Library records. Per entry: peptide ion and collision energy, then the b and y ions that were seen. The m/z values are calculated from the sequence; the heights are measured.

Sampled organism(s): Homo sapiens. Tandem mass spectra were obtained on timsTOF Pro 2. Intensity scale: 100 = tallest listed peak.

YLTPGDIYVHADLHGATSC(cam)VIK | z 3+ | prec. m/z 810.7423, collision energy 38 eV
<peaks>
277.155; 100 b2
486.750; 82 y9^2
543.292; 54 y10^2
647.304; 31 b6
704.854; 70 y13^2
707.376; 16 y6
754.388; 26 y14^2
778.413; 73 y7
835.434; 54 y8
835.920; 69 y15^2
978.486; 55 y18^2
1027.012; 66 y19^2
1036.481; 64 b19^2
1077.536; 40 y20^2
1085.577; 44 y10
1086.015; 91 b20^2
1200.604; 20 y11
1408.700; 35 y13
</peaks>

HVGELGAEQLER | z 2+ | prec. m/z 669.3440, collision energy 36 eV
<peaks>
536.283; 100 b5
664.341; 63 b7
745.384; 49 y6
793.384; 35 b8
802.405; 59 y7
915.489; 18 y8
1101.553; 50 y10
1163.569; 71 b11
1200.622; 17 y11
</peaks>

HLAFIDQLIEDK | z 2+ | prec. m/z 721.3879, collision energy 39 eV
<peaks>
262.140; 42 y2
322.187; 61 b3
391.182; 53 y3
469.256; 24 b4
504.266; 49 y4
582.340; 100 b5
617.350; 22 y5
697.367; 52 b6
745.409; 37 y6
825.425; 27 b7
860.436; 45 y7
938.509; 38 b8
1051.594; 24 b9
1120.589; 33 y9
1180.636; 32 b10
1191.626; 5 y10
</peaks>

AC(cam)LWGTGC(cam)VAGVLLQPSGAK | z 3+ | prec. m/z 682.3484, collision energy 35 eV
<peaks>
345.159; 43 b3
459.256; 66 y5
531.238; 100 b4
587.315; 46 y6
689.308; 41 b6
700.399; 57 y7
729.393; 35 y15^2
813.483; 92 y8
850.943; 75 y17^2
906.360; 32 b8
907.485; 38 y18^2
912.551; 59 y9
969.573; 56 y10
1040.610; 14 y11
1076.465; 57 b10
1133.487; 32 b11
</peaks>

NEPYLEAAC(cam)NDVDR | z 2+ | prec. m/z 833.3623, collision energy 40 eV
<peaks>
504.209; 91 b4
617.293; 59 b5
618.284; 100 y5
746.336; 63 b6
849.352; 43 y7
920.389; 57 y8
1049.432; 82 y9
1277.510; 25 b11
1325.579; 17 y11
1376.579; 62 b12
</peaks>

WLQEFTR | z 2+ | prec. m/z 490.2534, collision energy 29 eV
<peaks>
423.235; 41 y3
552.278; 52 y4
680.336; 100 y5
793.420; 67 y6
805.388; 6 b6
</peaks>

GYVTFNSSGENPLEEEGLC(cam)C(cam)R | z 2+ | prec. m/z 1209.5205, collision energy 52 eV
<peaks>
421.208; 38 b4
495.180; 22 y3
608.264; 21 y4
665.286; 26 y5
769.352; 45 b7
923.371; 40 y7
1042.448; 100 b10
1156.491; 30 b11
1262.550; 55 y10
</peaks>

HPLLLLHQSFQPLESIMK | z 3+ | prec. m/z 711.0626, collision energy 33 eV
<peaks>
409.228; 53 y7^2
412.761; 70 b7^2
476.790; 100 b8^2
478.269; 48 y4
520.306; 68 b9^2
574.371; 73 b5
593.840; 54 b10^2
607.312; 44 y5
657.870; 94 b11^2
687.455; 44 b6
720.396; 82 y6
817.449; 44 y7
824.514; 51 b7
827.459; 72 b14^2
835.950; 67 y14^2
870.975; 65 b15^2
945.507; 33 y8
949.034; 77 y16^2
997.561; 41 y17^2
1092.576; 56 y9
1179.608; 44 y10
1314.732; 46 b11
</peaks>

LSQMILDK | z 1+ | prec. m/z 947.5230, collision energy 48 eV
<peaks>
329.182; 100 b3
460.222; 79 b4
488.308; 62 y4
573.307; 67 b5
619.348; 70 y5
686.391; 62 b6
801.417; 18 b7
834.439; 66 y7
</peaks>

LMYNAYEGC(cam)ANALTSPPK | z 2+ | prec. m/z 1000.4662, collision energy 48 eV
<peaks>
341.218; 70 y3
428.250; 37 y4
522.238; 33 b4
529.298; 53 y5
593.275; 31 b5
713.419; 60 y7
756.339; 100 b6
827.462; 47 y8
1115.551; 58 y11
1244.594; 42 y12
</peaks>

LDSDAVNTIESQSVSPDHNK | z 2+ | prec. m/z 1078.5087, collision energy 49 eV
<peaks>
398.215; 53 y3
431.177; 68 b4
502.214; 70 b5
601.283; 76 b6
610.294; 100 y5
697.326; 76 y6
715.326; 64 b7
796.395; 88 y7
816.373; 37 b8
883.427; 14 y8
929.457; 30 b9
1098.517; 27 y10
1227.560; 63 y11
1441.692; 28 y13
</peaks>

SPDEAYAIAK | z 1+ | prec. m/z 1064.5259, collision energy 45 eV
<peaks>
429.162; 100 b4
663.262; 90 b6
734.299; 14 b7
765.414; 53 y7
847.383; 61 b8
</peaks>

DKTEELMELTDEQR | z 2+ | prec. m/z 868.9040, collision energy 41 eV
<peaks>
303.178; 43 y2
345.177; 100 b3
432.220; 32 y3
474.219; 37 b4
547.247; 45 y4
603.262; 38 b5
648.295; 69 y5
716.346; 75 b6
761.379; 40 y6
847.387; 61 b7
890.421; 45 y7
976.429; 22 b8
1021.462; 94 y8
1089.513; 27 b9
1134.546; 60 y9
1190.561; 9 b10
1263.589; 41 y10
1305.588; 52 b11
1392.631; 31 y11
1493.679; 14 y12
</peaks>